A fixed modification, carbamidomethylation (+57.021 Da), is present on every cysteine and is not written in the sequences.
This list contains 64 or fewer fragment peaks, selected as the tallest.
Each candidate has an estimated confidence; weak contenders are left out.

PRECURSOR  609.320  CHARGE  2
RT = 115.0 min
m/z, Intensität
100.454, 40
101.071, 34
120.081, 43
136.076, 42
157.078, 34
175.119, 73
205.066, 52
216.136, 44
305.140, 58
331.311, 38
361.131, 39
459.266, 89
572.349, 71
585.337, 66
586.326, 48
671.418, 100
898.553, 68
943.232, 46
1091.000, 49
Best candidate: M[+15.9949]GDGGIVIGNLR
Chance of being right: 0.99
Chemical formula: C50H88N16O17S | Share of listed intensity explained: 44% | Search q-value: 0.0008 | Measured neutral mass: 1216.625 Da | Residues the ladder does not order: M1-G2, G4-I6, G9-L11
Fragment annotation:
175.119: y1
205.066: b2
459.266: y4
572.349: y5
671.418: y6
898.553: y9

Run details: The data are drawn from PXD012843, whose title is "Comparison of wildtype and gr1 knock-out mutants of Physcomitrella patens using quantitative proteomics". The sample analysed here came from Physcomitrium patens. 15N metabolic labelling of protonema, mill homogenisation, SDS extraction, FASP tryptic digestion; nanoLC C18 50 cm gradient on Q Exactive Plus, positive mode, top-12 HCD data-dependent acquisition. Recorded for this sample: material: protonema; treatment: low light; mixed genotypes: wild type background (plastid roGFP2 sensor line) and gr1 knockout. Proteolysis: trypsin. The technique used to fragment the peptides was HCD.